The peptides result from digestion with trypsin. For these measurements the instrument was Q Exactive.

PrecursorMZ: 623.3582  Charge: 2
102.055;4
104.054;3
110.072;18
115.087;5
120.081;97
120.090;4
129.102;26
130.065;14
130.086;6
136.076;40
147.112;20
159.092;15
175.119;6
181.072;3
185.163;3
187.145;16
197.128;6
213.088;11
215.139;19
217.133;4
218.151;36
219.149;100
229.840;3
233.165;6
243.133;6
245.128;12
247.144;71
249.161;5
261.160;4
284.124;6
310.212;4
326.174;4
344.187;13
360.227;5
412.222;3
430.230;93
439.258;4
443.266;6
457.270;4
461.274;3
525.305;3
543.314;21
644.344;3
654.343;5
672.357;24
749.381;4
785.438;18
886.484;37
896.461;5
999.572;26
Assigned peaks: 147.11 = y1; 218.15 = y2; 430.23 = y4; 543.31 = y5; 672.36 = y6; 785.44 = y7; 886.48 = y8; 999.57 = y9; 247.14 = b2; 360.23 = b3; 461.27 = b4; 129.10 = y1-H2O; 130.09 = y1-NH3; 412.22 = y4-H2O; 525.31 = y5-H2O; 654.34 = y6-H2O; 443.27 = b4-H2O; 219.15 = a2; 187.15 = int(LT-CO); 197.13 = int(LT-H2O); 213.09 = int(PD); 215.14 = int(LT); 233.17 = int(FL-CO); 243.13 = int(IE); 261.16 = int(FL); 284.12 = int(PDA); 102.06 = E immonium; 120.08 = F immonium
Peptide call: VFLTIELPDAK (99%)
Calculated monoisotopic mass: 1244.7016 Da; Precursor error: +0.2 ppm; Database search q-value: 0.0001; From protein: Co-chaperone protein p23 (SHCRBa_024_F14_R_20, A0A059Q0D2); Position in protein: 16-26; Measured neutral mass: 1244.702 Da; Residues whose order the peaks leave open: V1-F2, P8-D9